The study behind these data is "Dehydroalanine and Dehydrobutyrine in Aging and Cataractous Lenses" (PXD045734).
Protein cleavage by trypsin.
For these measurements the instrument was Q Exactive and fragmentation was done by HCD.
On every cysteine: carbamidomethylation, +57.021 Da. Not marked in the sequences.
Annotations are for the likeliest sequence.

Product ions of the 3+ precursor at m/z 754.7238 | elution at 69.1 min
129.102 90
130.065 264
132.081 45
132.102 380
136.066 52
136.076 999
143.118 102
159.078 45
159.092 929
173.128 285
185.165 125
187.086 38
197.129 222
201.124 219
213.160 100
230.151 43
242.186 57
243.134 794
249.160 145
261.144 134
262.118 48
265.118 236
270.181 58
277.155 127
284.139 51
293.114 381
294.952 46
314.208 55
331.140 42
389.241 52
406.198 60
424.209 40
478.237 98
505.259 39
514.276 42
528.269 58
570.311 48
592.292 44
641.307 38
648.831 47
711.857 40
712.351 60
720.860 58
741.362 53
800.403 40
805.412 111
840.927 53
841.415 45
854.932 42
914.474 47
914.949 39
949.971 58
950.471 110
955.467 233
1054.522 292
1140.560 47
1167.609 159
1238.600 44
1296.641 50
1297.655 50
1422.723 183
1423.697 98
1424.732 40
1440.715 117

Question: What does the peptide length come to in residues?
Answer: Length: 19 residues.

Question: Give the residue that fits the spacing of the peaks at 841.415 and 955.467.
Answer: The separation is 114.052, consistent with asparagine (N) at residue mass 114.043.

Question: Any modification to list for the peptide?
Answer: No, nothing to report.

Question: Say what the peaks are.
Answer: 132.102 = y1; 136.076 = immonium Y; 159.092 = immonium W; 173.128 = internal-SL-CO; 185.165 = internal-VL-CO; 201.124 = internal-SL; 213.160 = internal-VL; 243.134 = y2-H2O; 249.160 = internal-LY-CO; 261.144 = y2; 262.118 = b2; 265.118 = internal-YE-CO; 277.155 = internal-LY; 293.114 = internal-YE; 331.140 = internal-GSW; 406.198 = y3-H2O; 424.209 = y3; 478.237 = b8++; 641.307 = b5; 648.831 = b11++; 711.857 = b13-H2O++; 712.351 = b13-NH3++; 720.860 = b13++; 841.415 = b7; 854.932 = b15-NH3++; 955.467 = b8; 1054.522 = b9; 1167.609 = b10; 1296.641 = b11; 1297.655 = b11 13C; 1422.723 = b13-H2O; 1423.697 = b13-NH3; 1440.715 = b13

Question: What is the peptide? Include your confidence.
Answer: FNEIHSLNVLEGSWVLYEL
Match confidence: 99%

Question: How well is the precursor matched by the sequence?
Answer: Error +5.6 ppm vs. calculated m/z 754.7196.